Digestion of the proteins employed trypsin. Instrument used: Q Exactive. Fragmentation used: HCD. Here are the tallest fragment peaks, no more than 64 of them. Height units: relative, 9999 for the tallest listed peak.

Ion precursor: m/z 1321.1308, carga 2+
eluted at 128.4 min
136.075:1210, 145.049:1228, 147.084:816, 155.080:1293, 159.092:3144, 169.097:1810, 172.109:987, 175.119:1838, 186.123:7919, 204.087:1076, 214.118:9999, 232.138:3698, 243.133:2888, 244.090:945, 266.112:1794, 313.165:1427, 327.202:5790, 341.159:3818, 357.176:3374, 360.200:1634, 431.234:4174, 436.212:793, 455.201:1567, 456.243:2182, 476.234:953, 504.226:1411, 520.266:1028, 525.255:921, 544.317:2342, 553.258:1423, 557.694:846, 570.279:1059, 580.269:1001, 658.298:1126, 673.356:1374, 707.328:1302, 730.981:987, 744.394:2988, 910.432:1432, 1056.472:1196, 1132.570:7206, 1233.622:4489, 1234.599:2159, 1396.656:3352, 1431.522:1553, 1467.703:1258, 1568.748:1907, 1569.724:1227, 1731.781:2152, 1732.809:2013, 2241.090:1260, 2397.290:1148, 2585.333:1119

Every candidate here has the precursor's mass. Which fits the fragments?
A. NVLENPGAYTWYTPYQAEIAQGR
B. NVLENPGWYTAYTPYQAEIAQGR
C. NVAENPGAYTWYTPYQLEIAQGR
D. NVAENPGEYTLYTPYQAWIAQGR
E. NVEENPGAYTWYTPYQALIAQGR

Choice B, NVLENPGWYTAYTPYQAEIAQGR. The b and y ion matches total 13 for A, 16 for B, 7 for C, 6 for D and 6 for E.

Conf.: very high
Fragment assignments: 136.08 imm Y, 155.08 int. PG, 159.09 imm W, 175.12 y1, 186.12 a2, 214.12 b2, 232.14 y2, 243.13 int. LE, 244.09 int. EN, 327.20 b3, 341.16 int. PGW, 357.18 int. LEN, 360.20 y3, 431.23 y4, 455.20 int. NPGW, 456.24 b4, 544.32 y5, 553.26 b5-NH3, 570.28 b5, 673.36 y6, 707.33 b7-NH3, 744.39 y7, 910.43 b8, 1056.47 b9-NH3, 1132.57 y10, 1233.62 y11, 1396.66 y12, 1467.70 y13, 1568.75 y14